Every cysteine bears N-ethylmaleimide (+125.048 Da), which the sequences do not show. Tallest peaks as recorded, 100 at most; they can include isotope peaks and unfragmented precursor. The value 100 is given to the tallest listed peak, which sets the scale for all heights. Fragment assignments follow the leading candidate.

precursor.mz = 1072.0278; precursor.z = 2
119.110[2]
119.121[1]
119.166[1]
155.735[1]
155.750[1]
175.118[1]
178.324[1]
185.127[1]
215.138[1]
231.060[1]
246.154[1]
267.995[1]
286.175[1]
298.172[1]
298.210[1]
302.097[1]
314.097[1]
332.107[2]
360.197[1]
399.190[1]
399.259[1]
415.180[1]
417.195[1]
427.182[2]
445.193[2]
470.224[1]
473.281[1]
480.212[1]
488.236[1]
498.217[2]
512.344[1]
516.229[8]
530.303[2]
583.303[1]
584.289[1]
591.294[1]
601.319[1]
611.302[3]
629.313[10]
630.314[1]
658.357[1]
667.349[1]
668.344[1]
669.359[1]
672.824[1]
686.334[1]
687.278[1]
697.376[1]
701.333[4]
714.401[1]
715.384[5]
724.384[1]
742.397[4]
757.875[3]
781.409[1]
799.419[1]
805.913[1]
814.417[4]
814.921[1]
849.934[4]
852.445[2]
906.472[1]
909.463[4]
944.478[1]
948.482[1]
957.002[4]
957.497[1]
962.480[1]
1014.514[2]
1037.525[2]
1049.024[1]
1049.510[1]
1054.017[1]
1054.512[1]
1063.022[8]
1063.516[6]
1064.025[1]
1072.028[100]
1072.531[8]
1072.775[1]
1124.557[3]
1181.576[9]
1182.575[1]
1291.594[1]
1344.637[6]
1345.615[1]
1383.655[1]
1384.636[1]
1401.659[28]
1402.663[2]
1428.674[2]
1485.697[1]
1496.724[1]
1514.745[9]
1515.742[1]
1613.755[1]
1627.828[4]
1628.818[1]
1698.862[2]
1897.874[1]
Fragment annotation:
1072.028: prec++
1401.659: y14
629.313: b6
1181.576: y12
1514.745: y15
1072.531: prec++ 13C
1063.022: prec-H2O++
516.229: b5
1063.516: prec-H2O++ 13C
1344.637: y13
715.384: y7
814.417: y16++
909.463: y9
1627.828: y16
849.934: y17++
742.397: b7
957.002: y19++
701.333: y14++
757.875: y15++
611.302: b6-H2O
1124.557: y11
530.303: y5
1014.514: y20++
1402.663: y14 13C
1698.862: y17
498.217: b5-H2O
332.107: b3
1428.674: b14
427.182: b4-H2O
1037.525: y10
852.445: y8
445.193: b4
360.197: y3
601.319: a6
1384.636: y14-NH3
799.419: b8
314.097: b3-H2O
906.472: y18++
1613.755: b16
488.236: a5
175.118: y1
286.175: int(TLA)
399.259: int(TLAL)
246.154: y2
658.357: y6
962.480: b9
714.401: a7
1515.742: y15 13C
781.409: b8-H2O
1182.575: y12 13C
1383.655: y14-H2O
957.497: y19++ 13C
215.138: int(TL)
298.210: int(LAL)
1064.025: prec-H2O++ 13C2
724.384: b7-H2O
231.060: b2
630.314: b6 13C
1496.724: y15-H2O
417.195: a4
944.478: b9-H2O
1485.697: b15
672.824: y13++
814.921: y16++ 13C
591.294: y12++
185.127: int(LA)
948.482: y19-NH3++
1628.818: y16 13C
473.281: y4
805.913: y16-NH3++
Call: N(+0.98)DTLALIGYGSQGHGQGLNAR
Match confidence: confident
Mods: deamidation on N1 | Chemical formula: C90H143N29O32 | Calculated mass: 2142.0454 Da | Precursor error: -2.0 ppm | Backbone bonds with an ion: 20 of 20 | Neutral mass: 2142.041 Da

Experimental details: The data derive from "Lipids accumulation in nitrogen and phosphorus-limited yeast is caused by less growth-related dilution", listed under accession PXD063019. Species listed for the study: Yarrowia lipolytica and Rhodotorula toruloides. Sample details: strain: IFO0880; material: cells; method: label-free data-dependent acquisition, Orbitrap Fusion Lumos. The digest was prepared with trypsin. Precursor fragmentation: HCD.